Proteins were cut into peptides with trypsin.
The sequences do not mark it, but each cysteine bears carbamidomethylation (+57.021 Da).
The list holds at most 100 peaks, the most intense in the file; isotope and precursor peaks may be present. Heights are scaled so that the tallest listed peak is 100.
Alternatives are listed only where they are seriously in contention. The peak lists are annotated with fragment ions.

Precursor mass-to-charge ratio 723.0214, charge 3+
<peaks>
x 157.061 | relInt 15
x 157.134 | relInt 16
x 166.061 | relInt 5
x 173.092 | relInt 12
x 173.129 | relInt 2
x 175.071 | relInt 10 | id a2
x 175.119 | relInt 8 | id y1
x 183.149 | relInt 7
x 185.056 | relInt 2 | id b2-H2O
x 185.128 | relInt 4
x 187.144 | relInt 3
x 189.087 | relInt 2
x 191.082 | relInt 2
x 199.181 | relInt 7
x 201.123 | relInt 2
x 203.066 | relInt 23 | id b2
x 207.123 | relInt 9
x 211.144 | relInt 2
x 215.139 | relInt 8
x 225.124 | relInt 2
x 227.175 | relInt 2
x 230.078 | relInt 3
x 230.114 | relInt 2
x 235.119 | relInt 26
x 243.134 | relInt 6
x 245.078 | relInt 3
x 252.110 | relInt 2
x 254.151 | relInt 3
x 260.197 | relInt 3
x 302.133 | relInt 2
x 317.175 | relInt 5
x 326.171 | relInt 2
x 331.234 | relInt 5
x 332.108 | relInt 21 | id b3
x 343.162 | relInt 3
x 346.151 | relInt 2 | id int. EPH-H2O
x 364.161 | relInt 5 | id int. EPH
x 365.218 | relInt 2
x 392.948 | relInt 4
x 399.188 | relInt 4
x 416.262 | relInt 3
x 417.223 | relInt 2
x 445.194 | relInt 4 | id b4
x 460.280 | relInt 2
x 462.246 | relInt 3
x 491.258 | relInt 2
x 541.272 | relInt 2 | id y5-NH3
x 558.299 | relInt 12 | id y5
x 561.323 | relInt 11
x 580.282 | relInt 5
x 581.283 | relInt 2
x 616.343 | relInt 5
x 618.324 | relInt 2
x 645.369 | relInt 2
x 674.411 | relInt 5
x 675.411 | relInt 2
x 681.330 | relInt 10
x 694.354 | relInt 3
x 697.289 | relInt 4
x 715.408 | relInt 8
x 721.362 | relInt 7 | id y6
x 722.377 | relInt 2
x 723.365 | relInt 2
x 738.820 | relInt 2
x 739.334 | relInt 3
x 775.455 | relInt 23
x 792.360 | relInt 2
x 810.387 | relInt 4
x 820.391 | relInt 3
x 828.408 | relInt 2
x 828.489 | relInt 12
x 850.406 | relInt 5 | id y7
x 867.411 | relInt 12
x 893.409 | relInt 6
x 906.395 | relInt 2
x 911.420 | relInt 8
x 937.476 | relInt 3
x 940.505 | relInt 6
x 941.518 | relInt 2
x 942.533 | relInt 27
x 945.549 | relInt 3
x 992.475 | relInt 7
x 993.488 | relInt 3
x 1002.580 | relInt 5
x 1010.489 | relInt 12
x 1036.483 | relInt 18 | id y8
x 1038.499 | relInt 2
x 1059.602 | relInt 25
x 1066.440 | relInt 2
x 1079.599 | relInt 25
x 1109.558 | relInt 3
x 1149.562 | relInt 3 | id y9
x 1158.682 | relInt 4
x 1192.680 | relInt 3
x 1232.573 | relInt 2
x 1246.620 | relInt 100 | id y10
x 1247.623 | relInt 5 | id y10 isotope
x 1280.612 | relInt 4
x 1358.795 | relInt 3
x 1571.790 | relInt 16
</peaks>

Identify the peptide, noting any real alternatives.
SDELIEPHPLWEYPNTAR (high, 99%)
Likely also present: TAGSAGDHLTVVGGGITLTEALK, charge 3, m/z 723.39; its peaks: 173.092: b2; 230.114: b3; 260.197: y2; 331.234: y3; 460.280: y4; 561.323: y5; 674.411: y6; 697.289: b8; 775.455: y7; 911.420: b10; 1002.580: y10; 1010.489: b11; 1059.602: y11; 1109.558: b12; 1358.795: y14